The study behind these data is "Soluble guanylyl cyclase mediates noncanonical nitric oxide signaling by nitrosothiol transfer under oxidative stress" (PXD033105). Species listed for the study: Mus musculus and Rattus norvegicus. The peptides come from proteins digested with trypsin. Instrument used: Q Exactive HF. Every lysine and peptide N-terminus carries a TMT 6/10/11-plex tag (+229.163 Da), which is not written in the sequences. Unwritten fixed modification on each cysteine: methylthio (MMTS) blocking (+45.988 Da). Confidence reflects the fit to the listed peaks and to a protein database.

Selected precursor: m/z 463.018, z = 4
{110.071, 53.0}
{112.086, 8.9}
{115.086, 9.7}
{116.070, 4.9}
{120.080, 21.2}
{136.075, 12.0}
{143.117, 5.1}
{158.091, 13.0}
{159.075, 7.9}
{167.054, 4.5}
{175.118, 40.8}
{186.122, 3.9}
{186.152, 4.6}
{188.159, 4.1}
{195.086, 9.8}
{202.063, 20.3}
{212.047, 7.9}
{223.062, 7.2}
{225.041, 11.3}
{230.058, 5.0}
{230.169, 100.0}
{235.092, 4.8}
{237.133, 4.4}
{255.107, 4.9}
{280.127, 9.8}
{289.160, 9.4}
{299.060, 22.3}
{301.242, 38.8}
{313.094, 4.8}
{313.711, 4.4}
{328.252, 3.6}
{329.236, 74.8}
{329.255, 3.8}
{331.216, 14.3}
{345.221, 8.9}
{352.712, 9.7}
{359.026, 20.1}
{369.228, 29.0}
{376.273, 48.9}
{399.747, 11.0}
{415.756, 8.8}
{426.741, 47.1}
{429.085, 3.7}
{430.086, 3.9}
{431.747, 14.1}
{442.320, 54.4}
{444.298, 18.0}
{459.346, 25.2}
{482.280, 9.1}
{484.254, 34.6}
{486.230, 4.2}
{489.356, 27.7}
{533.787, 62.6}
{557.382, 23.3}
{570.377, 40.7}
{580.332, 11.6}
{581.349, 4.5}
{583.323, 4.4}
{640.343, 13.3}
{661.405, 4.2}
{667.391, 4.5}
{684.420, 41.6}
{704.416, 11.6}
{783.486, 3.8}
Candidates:
  VLQNVVDDRVHGLR (99%)
Modifications: only the fixed ones; Formula: C77[13C]4H138N25[15N]O23; Cleavages seen: 12 of 13; From protein: Lipoma-preferred partner homolog (Lpp, Q5XI07); Precursor neutral mass: 1848.043 Da; Order taken from the database: G12-L13
Assignments: 230.169 (cleaved tag) | 329.236 (b1) | 533.787 (y9^2) | 442.320 (b2) | 110.071 (immonium H) | 426.741 (y7^2) | 684.420 (b4) | 175.118 (y1) | 570.377 (b3) | 301.242 (a1) | 484.254 (y8^2) | 369.228 (y6^2) | 640.343 (y11^2) | 158.091 (y1-17) | 195.086 (HG internal) | 482.280 (y4) | 112.086 (immonium R-17) | 345.221 (y3) | 667.391 (b4-17) | 581.349 (y5) | 583.323 (y10^2) | 237.133 (VH internal) | 486.230 (VDDR internal) | 783.486 (b5)